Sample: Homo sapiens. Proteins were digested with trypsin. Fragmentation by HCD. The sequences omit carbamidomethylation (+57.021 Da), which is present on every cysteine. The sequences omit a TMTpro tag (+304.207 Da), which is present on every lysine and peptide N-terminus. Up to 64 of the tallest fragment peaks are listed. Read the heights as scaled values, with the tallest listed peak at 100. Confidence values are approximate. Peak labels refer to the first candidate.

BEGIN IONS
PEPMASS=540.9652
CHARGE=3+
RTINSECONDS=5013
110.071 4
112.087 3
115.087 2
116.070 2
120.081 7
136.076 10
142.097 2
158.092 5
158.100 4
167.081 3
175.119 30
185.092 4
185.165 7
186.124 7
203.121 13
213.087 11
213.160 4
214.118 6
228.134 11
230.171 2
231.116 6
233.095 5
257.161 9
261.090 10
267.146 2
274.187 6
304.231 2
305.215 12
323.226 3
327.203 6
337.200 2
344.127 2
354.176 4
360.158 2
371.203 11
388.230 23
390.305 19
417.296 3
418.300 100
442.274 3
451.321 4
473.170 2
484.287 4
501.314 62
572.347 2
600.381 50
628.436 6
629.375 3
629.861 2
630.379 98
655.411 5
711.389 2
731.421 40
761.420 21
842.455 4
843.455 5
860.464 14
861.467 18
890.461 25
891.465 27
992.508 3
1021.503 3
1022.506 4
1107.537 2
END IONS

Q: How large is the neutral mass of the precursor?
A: Neutral mass: 1619.874 Da; formula: (m/z − 1.00728) × 3.

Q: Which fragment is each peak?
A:
175.119: y1
274.187: y2
388.230: y3
501.314: y4
600.381: y5
731.421: y6
860.464: y7
418.300: b1
630.379: b3
761.420: b4
890.461: b5
1021.503: b6
158.092: y1-NH3
257.161: y2-NH3
371.203: y3-NH3
484.287: y4-NH3
842.455: y7-H2O
390.305: a1
185.092: PD-CO internal
185.165: VI-CO internal
186.124: NV-CO internal
203.121: MV-CO internal
213.087: PD internal
213.160: VI internal
214.118: NV internal
228.134: IN internal
231.116: MV internal
233.095: ME-CO internal
261.090: ME internal
327.203: VIN internal
344.127: PDM internal
360.158: EMV internal
473.170: PDME internal
112.087: immonium R-NH3
305.215: tag ion
891.465: b5 13C

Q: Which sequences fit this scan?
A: LPDMEMVINVR (99%)

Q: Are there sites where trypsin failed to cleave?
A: None.

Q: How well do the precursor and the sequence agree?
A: Expected m/z 540.9639; deviation +2.3 ppm.